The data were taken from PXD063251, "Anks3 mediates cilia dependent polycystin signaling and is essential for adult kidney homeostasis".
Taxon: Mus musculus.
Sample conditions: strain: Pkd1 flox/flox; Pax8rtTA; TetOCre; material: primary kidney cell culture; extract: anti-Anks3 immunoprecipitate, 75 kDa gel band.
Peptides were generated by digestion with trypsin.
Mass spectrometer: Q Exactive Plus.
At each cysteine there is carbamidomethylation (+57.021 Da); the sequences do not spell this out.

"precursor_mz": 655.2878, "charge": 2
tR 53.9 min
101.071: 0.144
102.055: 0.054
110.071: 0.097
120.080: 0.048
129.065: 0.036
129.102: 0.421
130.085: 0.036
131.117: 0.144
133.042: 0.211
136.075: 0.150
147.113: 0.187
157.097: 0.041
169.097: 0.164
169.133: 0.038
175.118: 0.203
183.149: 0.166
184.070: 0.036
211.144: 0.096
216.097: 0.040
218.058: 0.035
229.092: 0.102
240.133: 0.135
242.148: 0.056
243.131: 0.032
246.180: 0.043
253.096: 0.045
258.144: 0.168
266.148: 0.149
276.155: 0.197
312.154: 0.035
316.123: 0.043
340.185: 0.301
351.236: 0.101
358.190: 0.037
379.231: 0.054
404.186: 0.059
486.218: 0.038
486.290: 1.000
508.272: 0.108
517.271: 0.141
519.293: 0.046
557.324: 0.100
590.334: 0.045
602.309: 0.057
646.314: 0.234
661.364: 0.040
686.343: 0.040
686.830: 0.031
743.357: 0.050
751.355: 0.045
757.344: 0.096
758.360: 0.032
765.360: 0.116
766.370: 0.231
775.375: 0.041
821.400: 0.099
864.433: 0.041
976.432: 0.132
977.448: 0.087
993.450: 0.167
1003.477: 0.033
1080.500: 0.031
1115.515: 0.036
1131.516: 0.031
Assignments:
y1: 147.113
y2: 246.180
y4: 519.293
y5: 590.334
y6: 661.364
y7: 821.400
y9: 993.450
b2: 157.097
y1-NH3: 130.085
y9-NH3: 976.432
a2: 129.102
imm C(cam): 133.042
Ranking:
  VGCGDCAACLVK [99%]
Mods: only the fixed ones; Elemental formula: C51H88N16O18S3; Monoisotopic mass: 1308.5625 Da; Precursor error: -1.1 ppm; Matched intensity: 21%; Bond coverage: 8 of 11; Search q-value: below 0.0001; Protein match: Methyl-CpG-binding domain protein 1 (Mbd1, Q9Z2E2); Residues: 192-203; Stretches of unproven order: V1-G2, G4-D5, C9-L10